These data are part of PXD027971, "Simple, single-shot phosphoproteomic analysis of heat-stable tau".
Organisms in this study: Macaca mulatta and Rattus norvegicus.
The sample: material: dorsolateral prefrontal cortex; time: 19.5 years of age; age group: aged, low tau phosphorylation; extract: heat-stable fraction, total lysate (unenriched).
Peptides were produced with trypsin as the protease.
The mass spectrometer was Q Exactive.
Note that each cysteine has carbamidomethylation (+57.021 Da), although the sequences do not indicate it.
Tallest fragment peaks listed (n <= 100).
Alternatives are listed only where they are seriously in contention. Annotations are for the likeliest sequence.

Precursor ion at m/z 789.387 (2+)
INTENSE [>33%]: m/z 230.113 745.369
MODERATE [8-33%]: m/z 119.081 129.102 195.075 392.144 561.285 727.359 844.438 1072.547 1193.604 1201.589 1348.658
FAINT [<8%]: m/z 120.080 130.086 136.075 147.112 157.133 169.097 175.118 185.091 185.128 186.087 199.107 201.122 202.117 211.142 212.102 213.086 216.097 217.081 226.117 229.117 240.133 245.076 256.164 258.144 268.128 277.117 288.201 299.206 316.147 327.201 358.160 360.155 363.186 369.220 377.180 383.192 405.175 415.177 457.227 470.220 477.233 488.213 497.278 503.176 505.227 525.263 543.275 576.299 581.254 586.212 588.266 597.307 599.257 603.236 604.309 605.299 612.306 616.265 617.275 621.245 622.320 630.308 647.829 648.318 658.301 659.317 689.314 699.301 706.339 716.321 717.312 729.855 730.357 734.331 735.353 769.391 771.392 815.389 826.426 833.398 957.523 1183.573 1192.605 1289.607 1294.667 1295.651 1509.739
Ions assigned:
imm F: 120.08
y1-H2O: 129.10
y1-NH3: 130.09
y1: 147.11
int PS: 185.09
int PT: 199.11
int DL-CO: 201.12
a2: 202.12
b2-H2O: 212.10
b2-NH3: 213.09
int SE: 217.08
int DL: 229.12
b2: 230.11
int ED: 245.08
y2-H2O: 258.14
int FE: 277.12
int EDL: 358.16
b3-NH3: 360.16
y3: 363.19
b3: 377.18
int PSPT: 383.19
int FED: 392.14
int QFE: 405.18
int EDLV: 457.23
int PSPTS: 470.22
b4-H2O: 488.21
int FEDL: 505.23
y5-H2O: 543.28
y5: 561.29
b5-H2O: 603.24
b5: 621.25
y6-H2O: 630.31
y6: 648.32
a6: 706.34
b6-H2O: 716.32
b6-NH3: 717.31
y7-H2O: 727.36
y13-H2O(2+): 729.86
y13-H2O(2+) 13C: 730.36
b6: 734.33
y7: 745.37
b7-H2O: 815.39
y8-H2O: 826.43
b7: 833.40
y8: 844.44
y9: 957.52
y10: 1072.55
y11-H2O: 1183.57
y11: 1201.59
y12: 1348.66
Peptide matches:
- TQFEDLVPSPTSEK - almost certain, 99%
Formula: C69H108N16O26 | Calculated monoisotopic mass: 1576.7621 Da | Backbone bonds with an ion: 10 of 13 | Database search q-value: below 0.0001 | Observed mass: 1576.759 Da | Stretches of unproven order: T1-Q2, P10-T11, S12-E13
Further peaks fit a co-eluting peptide: LAAAISEVVSQTPASTTHTGAPPR (3+, m/z 788.08): y1 175.12, b2 185.13, b3 256.16, b4 327.20, y3 369.22, y5 497.28, y12 1192.61